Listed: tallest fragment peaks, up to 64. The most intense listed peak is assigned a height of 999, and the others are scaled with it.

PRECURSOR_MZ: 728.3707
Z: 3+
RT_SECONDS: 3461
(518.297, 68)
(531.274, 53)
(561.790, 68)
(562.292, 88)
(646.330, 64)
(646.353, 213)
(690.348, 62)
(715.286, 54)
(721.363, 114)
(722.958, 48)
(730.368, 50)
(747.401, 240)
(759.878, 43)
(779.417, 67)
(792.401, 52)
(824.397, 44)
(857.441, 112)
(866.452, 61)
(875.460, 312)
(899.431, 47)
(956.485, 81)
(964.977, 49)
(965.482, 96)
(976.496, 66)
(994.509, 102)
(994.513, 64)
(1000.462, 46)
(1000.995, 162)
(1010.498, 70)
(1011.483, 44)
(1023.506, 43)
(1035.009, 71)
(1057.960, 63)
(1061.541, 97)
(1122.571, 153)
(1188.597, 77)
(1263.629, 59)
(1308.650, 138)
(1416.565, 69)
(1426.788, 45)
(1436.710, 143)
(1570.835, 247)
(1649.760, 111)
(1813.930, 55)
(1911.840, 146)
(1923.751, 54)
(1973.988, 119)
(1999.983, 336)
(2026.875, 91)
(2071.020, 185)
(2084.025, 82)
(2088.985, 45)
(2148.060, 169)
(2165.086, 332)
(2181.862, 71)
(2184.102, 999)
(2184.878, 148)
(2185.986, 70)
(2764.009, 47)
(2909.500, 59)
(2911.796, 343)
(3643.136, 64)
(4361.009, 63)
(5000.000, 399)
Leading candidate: VGVWHSLSQQWQTQELTR
How sure: 99%
Alternative assignments: none
Modifications: none
Formula: C97H147N29O29
Calculated mass: 2182.0919 Da
Explained intensity: 27%
Bond coverage: 9 of 17
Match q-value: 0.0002
Precursor neutral mass: 2182.090 Da
Residues whose order the peaks leave open: G2-L7, E15-R18
Fragment ions:
y4 518.297
y5 646.353
y6 747.401
y7 875.460
y8 1061.541
y8++ 531.274
y17 2084.025
b7 779.417
b8 866.452
b9 994.509
b10 1122.571
b10++ 561.790
b11 1308.650
b12 1436.710
y6-NH3 730.368
y7-H2O 857.441
b9-H2O 976.496
b10++ isotope 562.292

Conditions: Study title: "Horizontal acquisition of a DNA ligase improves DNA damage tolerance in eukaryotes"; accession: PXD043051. Species of origin: Adineta vaga. Sample details: material: whole animal soluble protein extract. The proteins had been digested by trypsin. Acquisition was done on timsTOF Pro.